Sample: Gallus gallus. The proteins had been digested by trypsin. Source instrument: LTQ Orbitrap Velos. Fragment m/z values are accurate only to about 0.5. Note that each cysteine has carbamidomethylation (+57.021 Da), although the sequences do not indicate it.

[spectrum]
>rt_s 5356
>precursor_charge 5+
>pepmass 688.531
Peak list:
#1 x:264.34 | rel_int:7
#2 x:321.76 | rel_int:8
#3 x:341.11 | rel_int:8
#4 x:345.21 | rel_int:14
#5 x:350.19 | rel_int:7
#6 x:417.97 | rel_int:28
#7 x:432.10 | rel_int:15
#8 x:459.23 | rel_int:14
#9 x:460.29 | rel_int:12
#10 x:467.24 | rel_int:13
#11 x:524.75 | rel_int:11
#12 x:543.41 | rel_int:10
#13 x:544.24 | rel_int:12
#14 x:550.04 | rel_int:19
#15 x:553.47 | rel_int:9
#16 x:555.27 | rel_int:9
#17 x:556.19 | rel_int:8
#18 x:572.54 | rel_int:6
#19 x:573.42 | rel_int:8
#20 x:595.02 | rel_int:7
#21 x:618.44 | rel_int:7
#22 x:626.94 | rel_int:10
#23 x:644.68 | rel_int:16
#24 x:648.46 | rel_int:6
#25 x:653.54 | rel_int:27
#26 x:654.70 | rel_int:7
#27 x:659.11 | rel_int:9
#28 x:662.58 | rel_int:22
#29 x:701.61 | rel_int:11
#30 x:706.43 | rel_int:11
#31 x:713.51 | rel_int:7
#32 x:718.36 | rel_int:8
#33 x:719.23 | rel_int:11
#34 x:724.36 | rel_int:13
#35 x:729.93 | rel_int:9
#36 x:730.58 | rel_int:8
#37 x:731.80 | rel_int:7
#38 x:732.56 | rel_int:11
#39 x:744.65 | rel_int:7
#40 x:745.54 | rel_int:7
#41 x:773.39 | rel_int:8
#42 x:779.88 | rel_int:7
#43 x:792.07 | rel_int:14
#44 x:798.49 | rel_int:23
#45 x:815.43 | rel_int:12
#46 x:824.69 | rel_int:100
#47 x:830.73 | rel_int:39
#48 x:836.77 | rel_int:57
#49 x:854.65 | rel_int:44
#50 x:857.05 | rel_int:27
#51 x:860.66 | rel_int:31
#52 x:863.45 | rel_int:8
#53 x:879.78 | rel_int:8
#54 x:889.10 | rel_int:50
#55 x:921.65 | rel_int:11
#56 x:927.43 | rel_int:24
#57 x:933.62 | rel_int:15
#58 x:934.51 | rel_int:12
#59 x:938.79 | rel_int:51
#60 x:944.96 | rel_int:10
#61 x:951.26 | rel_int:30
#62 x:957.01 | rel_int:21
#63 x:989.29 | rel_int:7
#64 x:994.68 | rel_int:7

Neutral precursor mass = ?
With 1.00728 as the proton mass, (m/z − 1.00728) × 5 = 3437.619 Da.

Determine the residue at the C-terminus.
Arginine (R).

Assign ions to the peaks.
345.21 is y3+; 432.10 is b7++; 459.23 is y4+; 524.75 is b9++; 553.47 is b10++; 555.27 is y5-NH3+ or b15+++; 572.54 is y5+; 626.94 is b11++; 662.58 is b12++ or y18-H2O+++; 729.93 is y20+++; 863.45 is b7+; 989.29 is b18++

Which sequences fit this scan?
[-17.0265]-QFCHSGYANGFALKVEPSQFGRDDTALNGIR
Probability correct: 99%
Could also be: none

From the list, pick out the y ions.
y3, y4, y5 and y20.

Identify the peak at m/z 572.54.
At m/z 572.54 the ion is y5+, which denotes the last 5 residues (LNGIR), charge 1+.

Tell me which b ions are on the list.
b7, b9, b10, b11 and b18.